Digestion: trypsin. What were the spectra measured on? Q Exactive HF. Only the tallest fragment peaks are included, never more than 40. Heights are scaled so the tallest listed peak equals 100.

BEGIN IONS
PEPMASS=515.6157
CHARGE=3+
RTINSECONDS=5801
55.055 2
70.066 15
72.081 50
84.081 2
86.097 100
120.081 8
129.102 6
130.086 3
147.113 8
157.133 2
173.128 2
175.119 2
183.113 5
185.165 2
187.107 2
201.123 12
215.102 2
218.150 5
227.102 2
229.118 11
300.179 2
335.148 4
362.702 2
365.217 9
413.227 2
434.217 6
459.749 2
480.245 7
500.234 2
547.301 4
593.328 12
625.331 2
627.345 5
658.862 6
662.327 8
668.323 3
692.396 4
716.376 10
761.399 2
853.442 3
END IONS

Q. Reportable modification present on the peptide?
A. No reportable modification.

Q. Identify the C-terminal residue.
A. Lysine, written K.

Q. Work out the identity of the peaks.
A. 86.097 imm(L/I), 72.081 imm(V), 70.066 imm(P), 201.123 a2, 593.328 y5, 229.118 b2, 716.376 y12++, 365.217 y3, 120.081 imm(F), 147.113 y1, 480.245 y4, 658.862 y11++, 129.102 y1-H2O, 627.345 b5, 218.150 y2, 183.113 y3++, 692.396 y6, 853.442 b7, 130.086 y1-NH3, 84.081 imm(K-NH3), 459.749 y8++, 227.102 internal PE, 362.702 b6++

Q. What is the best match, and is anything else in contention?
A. LDERLPEVLDFAK
Confidence: near certain, 99%

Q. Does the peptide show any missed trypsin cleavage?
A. Uncut after R4; total 1.

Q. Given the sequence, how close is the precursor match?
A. m/z calculated: 515.6155. Resulting error: +0.4 ppm.

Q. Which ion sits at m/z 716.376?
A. You are looking at y12++ at m/z 716.376, which corresponds to the last 12 residues (DERLPEVLDFAK), charge 2+.